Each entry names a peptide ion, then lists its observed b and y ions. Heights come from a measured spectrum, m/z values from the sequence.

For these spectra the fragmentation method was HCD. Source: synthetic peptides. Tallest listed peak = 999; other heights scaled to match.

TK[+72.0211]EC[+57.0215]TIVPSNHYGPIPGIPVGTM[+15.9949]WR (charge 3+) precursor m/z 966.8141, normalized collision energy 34
175.119 818 y1
216.110 125 b3^2+
302.171 999 b2
431.214 638 b3
666.303 180 y5
862.424 812 y7
949.473 372 y17^2+
997.999 476 y18^2+
1047.533 217 y19^2+
1129.582 639 y10
1396.741 462 y13

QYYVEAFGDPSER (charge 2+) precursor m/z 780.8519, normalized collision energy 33
175.119 442 y1
292.129 171 b2
304.162 28 y2
455.193 112 b3
488.246 999 y4
603.273 39 y5
635.291 47 y11^2+
660.295 60 y6
807.363 101 y7
878.400 151 y8
1007.443 113 y9
1106.511 81 y10

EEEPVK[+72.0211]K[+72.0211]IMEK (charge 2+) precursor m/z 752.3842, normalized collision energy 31
147.113 262 y1
259.092 375 b2
276.155 194 y2
388.135 74 b3
392.690 15 b6^2+
407.196 312 y3
460.760 119 y6^2+
485.188 7 b4
510.294 87 y7^2+
520.280 261 y4
558.820 999 y8^2+
584.256 6 b5
623.342 14 y9^2+
679.331 4 b10^2+
687.863 2 y10^2+
720.396 555 y5
784.372 103 b6
920.512 585 y6
984.488 14 b7
1019.581 135 y7
1097.573 2 b8
1116.633 812 y8
1245.676 126 y9
1357.656 2 b10

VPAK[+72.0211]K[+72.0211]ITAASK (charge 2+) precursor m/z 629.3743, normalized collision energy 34
147.113 385 y1
197.128 137 b2
234.145 243 y2
305.182 77 y3
376.219 102 y4
468.282 82 b4
477.267 171 y5
495.795 57 y8^2+
579.840 999 y10^2+
590.351 164 y6
668.398 48 b5
790.467 252 y7
953.567 36 b8
990.583 201 y8
1061.620 333 y9
1158.673 80 y10

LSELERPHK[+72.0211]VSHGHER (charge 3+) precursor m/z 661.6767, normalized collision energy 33
318.154 210 y5^2+
706.369 238 y11^2+
722.333 294 y6
821.401 215 y7
827.432 440 y13^2+
891.953 563 y14^2+
935.469 999 y15^2+